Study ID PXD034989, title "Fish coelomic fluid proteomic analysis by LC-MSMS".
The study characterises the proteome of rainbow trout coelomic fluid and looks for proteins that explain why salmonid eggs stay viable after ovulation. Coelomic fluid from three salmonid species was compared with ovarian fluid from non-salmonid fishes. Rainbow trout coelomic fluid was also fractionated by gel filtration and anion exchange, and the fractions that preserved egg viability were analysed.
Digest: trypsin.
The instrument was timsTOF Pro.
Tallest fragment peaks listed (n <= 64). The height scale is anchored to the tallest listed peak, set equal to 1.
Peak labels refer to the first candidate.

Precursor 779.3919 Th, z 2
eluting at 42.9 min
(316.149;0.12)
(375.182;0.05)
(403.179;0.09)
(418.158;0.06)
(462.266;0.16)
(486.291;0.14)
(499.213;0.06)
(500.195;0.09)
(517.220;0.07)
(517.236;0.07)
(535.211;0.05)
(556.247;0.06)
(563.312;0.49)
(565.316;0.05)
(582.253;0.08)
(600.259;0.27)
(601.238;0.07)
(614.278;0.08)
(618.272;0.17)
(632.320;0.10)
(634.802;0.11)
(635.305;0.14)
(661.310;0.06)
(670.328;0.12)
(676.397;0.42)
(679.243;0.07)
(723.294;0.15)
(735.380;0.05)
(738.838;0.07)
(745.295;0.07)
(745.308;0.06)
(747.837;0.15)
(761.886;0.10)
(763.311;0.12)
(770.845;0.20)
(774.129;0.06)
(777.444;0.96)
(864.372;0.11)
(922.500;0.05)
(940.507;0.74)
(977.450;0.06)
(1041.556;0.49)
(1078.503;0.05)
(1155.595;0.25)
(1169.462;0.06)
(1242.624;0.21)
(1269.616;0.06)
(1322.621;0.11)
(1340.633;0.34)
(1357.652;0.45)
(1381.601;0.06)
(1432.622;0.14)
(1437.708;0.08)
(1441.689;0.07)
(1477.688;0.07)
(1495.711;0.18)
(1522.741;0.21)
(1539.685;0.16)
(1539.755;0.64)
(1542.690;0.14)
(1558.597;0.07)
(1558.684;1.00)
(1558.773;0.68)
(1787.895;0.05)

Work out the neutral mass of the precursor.
Evaluating 2 × (m/z − 1.00728) gives 1556.769 Da.

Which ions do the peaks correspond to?
y4 at 462.27; y5 at 563.31; y6 at 676.40; y7 at 777.44; y8 at 940.51; y9 at 1041.56; y10 at 1155.60; y11 at 1242.62; y12 at 1357.65; b3 at 316.15; b4 at 403.18; b5 at 517.22; b6 at 618.27; y8-H2O at 922.50; y12-NH3 at 1340.63; y12-H2O++ at 670.33; b5-H2O at 499.21; b5-NH3 at 500.20; b6-H2O at 600.26; b6-NH3 at 601.24; b8-H2O at 864.37; b9-H2O at 977.45; b10-H2O at 1078.50; internal-DSNT at 418.16

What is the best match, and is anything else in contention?
TVDSNTYTLTSVTR [high]